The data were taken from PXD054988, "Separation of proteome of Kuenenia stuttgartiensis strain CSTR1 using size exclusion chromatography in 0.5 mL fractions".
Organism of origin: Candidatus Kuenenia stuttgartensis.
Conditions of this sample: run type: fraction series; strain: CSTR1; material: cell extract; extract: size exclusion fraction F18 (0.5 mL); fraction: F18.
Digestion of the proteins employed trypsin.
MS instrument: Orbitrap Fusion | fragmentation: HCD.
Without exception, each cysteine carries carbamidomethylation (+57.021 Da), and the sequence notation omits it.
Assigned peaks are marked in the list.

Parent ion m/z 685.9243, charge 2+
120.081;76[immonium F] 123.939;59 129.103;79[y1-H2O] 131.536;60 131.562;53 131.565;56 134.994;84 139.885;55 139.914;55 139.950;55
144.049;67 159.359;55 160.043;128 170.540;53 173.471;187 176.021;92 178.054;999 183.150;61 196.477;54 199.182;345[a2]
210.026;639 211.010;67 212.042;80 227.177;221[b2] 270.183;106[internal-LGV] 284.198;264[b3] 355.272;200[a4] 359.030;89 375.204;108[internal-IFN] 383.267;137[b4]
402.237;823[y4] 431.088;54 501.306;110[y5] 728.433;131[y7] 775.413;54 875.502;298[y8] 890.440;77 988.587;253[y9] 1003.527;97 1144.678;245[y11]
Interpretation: LLGVIFNLVPSAK - 99%
Modified residues: none | Chemical formula: C66H111N15O16 | Calculated monoisotopic mass: 1369.8333 Da | Bond coverage: 7 of 12 | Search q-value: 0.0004 | Measured neutral mass: 1369.834 Da